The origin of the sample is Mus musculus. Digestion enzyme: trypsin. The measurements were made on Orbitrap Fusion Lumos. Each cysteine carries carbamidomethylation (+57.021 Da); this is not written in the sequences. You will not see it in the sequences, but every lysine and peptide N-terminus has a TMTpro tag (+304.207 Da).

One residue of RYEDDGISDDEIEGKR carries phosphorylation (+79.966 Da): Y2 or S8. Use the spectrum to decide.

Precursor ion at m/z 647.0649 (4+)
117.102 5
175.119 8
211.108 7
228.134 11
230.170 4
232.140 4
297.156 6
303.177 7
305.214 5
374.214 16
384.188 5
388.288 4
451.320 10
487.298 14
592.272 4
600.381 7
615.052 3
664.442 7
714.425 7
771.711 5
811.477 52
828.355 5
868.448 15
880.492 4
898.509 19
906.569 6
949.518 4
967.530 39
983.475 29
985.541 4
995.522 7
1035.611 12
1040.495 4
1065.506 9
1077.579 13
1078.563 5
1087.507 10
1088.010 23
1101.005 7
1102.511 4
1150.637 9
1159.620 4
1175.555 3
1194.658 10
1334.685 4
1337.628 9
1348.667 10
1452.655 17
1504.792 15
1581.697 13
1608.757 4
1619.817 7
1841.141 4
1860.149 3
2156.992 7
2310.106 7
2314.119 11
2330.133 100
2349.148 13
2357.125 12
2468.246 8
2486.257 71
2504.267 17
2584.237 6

The assignment to S8 agrees with b(4) at 868.448, b(5) at 983.475 and b(6) at 1040.495, while the assignment to Y2 does not. Position of the modification: S8. Written out: RYEDDGIS[Phospho]DDEIEGKR.

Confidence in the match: 0.98
Fragment matches:
175.12	y(1)
305.21	whole tag
664.44	y(3)
868.45	b(4)
906.57	y(5)
983.48	b(5)
1035.61	y(6)
1040.50	b(6)
1150.64	y(7)
1334.69	y(9)-H3PO4
1337.63	b(9)-H3PO4
1452.66	b(10)-H3PO4
1504.79	y(11)-H3PO4
1581.70	b(11)-H3PO4
1619.82	y(12)-H3PO4